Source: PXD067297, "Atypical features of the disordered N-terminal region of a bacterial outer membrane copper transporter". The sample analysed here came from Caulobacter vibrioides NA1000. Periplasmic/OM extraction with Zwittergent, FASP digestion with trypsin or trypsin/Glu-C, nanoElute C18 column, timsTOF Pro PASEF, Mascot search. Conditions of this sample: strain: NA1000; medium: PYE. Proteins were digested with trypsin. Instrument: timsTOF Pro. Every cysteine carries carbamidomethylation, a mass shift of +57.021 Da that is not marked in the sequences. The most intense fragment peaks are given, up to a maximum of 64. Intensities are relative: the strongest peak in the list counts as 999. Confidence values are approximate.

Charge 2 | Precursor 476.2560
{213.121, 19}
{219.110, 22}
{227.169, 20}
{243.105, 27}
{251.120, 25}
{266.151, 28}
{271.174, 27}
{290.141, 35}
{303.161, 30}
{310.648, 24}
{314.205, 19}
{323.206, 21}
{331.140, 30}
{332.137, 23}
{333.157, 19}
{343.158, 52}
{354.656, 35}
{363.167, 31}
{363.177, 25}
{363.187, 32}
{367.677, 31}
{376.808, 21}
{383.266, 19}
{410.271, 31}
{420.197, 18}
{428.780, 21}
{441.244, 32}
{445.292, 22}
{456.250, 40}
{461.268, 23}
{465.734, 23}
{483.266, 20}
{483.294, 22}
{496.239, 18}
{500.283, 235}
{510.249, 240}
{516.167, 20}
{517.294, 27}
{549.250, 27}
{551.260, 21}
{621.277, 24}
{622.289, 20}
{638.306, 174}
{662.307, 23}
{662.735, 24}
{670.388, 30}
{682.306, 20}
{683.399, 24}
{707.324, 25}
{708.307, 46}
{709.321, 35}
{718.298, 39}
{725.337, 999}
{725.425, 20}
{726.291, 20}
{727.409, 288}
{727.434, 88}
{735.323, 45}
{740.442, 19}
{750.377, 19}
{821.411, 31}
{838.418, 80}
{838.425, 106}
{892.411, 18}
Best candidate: LLSQFMGR
Chance of being right: 99%
Molecular formula: C42H70N12O11S
Theoretical neutral mass: 950.5008 Da
Precursor mass error: -3.5 ppm
Share of listed intensity explained: 47%
Source protein: Histidinol-phosphate aminotransferase 1 (hisC1, Q9A671)
Measured neutral mass: 950.497 Da
Termini: one end was not made by the enzyme
Order not shown by the fragments: M6-R8
Ions assigned:
314.205 b3
354.656 y6-NH3++
363.167 internal SQF
363.177 y3
510.249 y4
621.277 y5-NH3
638.306 y5
707.324 y6-H2O
708.307 y6-NH3
725.337 y6
838.425 y7